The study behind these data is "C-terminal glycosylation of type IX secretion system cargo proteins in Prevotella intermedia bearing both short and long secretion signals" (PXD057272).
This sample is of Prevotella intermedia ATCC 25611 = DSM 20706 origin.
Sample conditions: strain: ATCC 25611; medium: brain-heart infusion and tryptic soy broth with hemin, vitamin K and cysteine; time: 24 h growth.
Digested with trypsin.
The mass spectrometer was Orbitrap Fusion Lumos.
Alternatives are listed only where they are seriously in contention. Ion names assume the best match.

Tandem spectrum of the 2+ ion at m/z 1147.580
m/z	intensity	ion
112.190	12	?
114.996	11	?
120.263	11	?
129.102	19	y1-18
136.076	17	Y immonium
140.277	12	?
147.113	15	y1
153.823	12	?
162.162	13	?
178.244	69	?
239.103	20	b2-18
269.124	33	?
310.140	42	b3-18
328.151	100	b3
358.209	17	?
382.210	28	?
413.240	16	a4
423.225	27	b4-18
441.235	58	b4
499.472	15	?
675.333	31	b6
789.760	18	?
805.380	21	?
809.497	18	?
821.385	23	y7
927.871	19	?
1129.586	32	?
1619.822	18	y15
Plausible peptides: {"(+26.02)-ETAIYAVGTSLVIEDC(+57.02)TINAK": "toss-up, 40%"}
Measured neutral mass: 2293.145 Da